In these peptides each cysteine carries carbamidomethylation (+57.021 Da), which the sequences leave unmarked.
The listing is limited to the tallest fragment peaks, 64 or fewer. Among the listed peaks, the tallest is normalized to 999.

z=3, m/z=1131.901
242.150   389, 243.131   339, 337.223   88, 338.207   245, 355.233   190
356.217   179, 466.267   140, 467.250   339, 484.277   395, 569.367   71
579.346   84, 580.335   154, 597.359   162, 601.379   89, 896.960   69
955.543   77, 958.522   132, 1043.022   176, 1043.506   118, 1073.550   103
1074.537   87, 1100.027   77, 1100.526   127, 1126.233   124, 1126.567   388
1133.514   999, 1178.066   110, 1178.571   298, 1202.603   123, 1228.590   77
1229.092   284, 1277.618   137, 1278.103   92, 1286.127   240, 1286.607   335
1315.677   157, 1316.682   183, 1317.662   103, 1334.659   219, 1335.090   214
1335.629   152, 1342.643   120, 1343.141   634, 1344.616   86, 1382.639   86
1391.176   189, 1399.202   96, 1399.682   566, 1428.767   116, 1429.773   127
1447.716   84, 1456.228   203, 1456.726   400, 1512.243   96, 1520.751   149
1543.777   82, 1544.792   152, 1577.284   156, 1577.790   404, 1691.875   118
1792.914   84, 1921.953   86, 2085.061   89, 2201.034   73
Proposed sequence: QILEILNNTGVDYETFDILEDEEVRQGLK
Reliability: 99%
Modifications: none; Intensity explained: 45%; Bond coverage: 15 of 28; Protein match: Glutaredoxin-3 (Glrx3, A0A8C2MFP7); Residues: 268-296; Measured neutral mass: 3392.681 Da; Stretches of unproven order: Q1-I2, G10-V11, D12-F16, E22-V24, R25-K29
Explained peaks: y5 (601.379), y8 (958.522), y9 (1073.550), y10 (1202.603), y11 (1315.677), y12 (1428.767), y13 (1543.777), y18^2+ (1100.027), y20^2+ (1178.066), y21^2+ (1228.590), y23^2+ (1342.643), y24^2+ (1399.202), b2 (242.150), b3 (355.233), b4 (484.277), b5 (597.359), b3-H2O (337.223), b3-NH3 (338.207), b4-H2O (466.267), b4-NH3 (467.250), b5-H2O (579.346), b5-NH3 (580.335), b13-NH3 (1456.726), a5 (569.367), parent-NH3^3+ (1126.233), int. ILE (356.217), y18^2+ isotope (1100.526), parent-NH3^3+ isotope (1126.567), y20^2+ isotope (1178.571), y11 isotope (1316.682), y12 isotope (1429.773), y13 isotope (1544.792)

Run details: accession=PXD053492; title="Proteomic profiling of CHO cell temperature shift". The sample was taken from Cricetulus griseus. Experimental condition: strain: CHO-K1 (monoclonal antibody producing); material: cells; medium: SFM-II; treatment: 37 °C (no shift). The protease used was trypsin. Fragment spectra were generated by HCD and measured on Orbitrap Eclipse.